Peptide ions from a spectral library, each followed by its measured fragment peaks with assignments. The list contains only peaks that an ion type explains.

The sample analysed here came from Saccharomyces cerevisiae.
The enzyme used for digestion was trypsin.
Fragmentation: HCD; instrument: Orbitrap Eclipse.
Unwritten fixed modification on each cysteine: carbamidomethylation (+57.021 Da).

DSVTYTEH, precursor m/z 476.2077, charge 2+
(102.06, 7) = E immonium|(110.07, 26) = H immonium
(136.08, 7) = Y immonium|(156.08, 100) = y_1
(159.11, 11) = internal-SV-CO|(169.10, 3) = internal-SV-H2O
(173.13, 24) = internal-VT-CO|(175.07, 46) = a_2
(185.06, 11) = b_2-H2O|(187.11, 8) = internal-SV
(201.12, 12) = internal-VT|(203.07, 26) = b_2
(231.10, 4) = internal-TE|(237.12, 14) = internal-TY-CO
(247.11, 4) = internal-TY-H2O|(265.12, 13) = internal-TY
(267.11, 22) = y_2-H2O|(284.13, 17) = b_3-H2O
(285.12, 22) = y_2|(302.14, 3) = b_3
(366.17, 7) = y_6-H2O++|(368.16, 4) = y_3-H2O
(385.17, 3) = b_4-H2O|(386.17, 32) = y_3
(403.18, 4) = b_4|(495.21, 3) = internal-TYTE
(531.22, 4) = y_4-H2O|(549.23, 34) = y_4
(632.27, 9) = y_5-H2O|(650.28, 60) = y_5
(749.35, 12) = y_6
Match confidence: very strong

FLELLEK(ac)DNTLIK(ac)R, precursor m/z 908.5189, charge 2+
(175.12, 35) = y_1|(187.14, 4) = internal-TL-CO
(197.13, 5) = internal-TL-H2O|(215.14, 9) = internal-TL
(225.13, 5) = internal-LE-H2O|(233.17, 56) = a_2
(243.13, 22) = internal-LE|(261.16, 58) = b_2
(282.15, 5) = internal-EK(ac)-H2O|(286.14, 6) = internal-K(ac)D
(300.16, 7) = internal-EK(ac)|(328.20, 7) = y_2-NH3
(338.21, 5) = internal-LEL-H2O|(345.23, 33) = y_2
(356.22, 20) = internal-LEL|(362.21, 5) = a_3
(372.19, 5) = b_3-H2O|(390.20, 73) = b_3
(458.31, 22) = y_3|(475.29, 12) = a_4
(501.23, 5) = internal-K(ac)DNT|(503.29, 20) = b_4
(571.40, 9) = y_4|(588.38, 5) = a_5
(614.32, 4) = b_10-H2O++|(616.37, 7) = b_5
(648.87, 4) = y_10-NH3++|(672.44, 13) = y_5
(786.48, 37) = y_6|(901.51, 59) = y_7
(1071.62, 59) = y_8|(1183.65, 12) = y_9-NH3
(1200.66, 100) = y_9|(1295.73, 6) = y_10-H2O
(1296.71, 8) = y_10-NH3|(1313.74, 69) = y_10
(1426.83, 22) = y_11|(1555.87, 17) = y_12
Match confidence: strong

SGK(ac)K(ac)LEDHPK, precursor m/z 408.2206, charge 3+
(117.07, 3) = a_2|(126.09, 100) = K(ac)-NH3 immonium
(127.05, 1) = b_2-H2O|(129.10, 6) = y_1-H2O
(130.09, 2) = y_1-NH3|(143.12, 6) = K(ac) immonium
(145.06, 3) = b_2|(147.11, 4) = y_1
(226.16, 6) = y_2-H2O|(244.17, 26) = y_2
(297.16, 2) = b_3-H2O|(315.17, 18) = b_3
(363.22, 2) = y_3-H2O|(381.23, 5) = y_3
(485.27, 4) = b_4|(496.25, 4) = y_4
(531.29, 6) = y_8-NH3++|(607.28, 6) = y_5-H2O
(625.30, 9) = y_5|(720.37, 2) = y_6-H2O
(738.38, 7) = y_6|(908.48, 4) = y_7
Match confidence: strong